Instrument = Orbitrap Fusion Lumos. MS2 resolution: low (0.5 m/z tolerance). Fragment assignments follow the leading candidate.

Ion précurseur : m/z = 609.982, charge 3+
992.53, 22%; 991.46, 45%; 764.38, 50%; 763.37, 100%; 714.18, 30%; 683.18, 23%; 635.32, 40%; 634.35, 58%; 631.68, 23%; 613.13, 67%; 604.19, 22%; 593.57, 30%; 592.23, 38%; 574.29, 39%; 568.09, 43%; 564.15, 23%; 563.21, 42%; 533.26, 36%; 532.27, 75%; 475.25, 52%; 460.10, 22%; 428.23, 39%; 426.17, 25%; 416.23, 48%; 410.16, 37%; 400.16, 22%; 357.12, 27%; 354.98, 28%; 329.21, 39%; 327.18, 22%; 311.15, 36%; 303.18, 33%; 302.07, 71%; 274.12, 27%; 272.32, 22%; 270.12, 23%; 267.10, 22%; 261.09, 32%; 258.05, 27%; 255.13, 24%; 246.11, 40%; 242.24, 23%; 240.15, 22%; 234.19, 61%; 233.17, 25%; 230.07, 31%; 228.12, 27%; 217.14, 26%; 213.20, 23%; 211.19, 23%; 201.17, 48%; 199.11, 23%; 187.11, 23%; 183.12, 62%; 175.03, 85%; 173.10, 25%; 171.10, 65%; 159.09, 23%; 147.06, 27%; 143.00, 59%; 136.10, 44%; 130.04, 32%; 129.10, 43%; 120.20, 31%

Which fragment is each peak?
175.03 y1 +R; 303.18 y2 +Q; 416.23 y3 +L; 563.21 y4 +F; 634.35 y5 +A; 763.37 y6 +E; 991.46 y8 +DL; 171.10 b2 +VA; 270.12 b3 +V; 357.12 b4 +S; 428.23 b5 +A; 143.00 a2; 242.24 a3; 410.16 b8-H2O^2+ or b5-H2O; 604.19 precursor-H2O^3+; 120.20 imm F; 136.10 imm Y; 764.38 y6 isotope; 992.53 y8 isotope

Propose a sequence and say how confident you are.
1) VAVSAVYM[+15.9949]DLEAFLQR | very high

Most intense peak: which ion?
m/z 763.37 represents y6, namely the last 6 residues (EAFLQR), charge 1+.

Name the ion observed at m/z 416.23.
The signal at m/z 416.23 is annotated y3: the last 3 residues (LQR), charge 1+.

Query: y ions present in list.
y1, y2, y3, y4, y5, y6 and y8.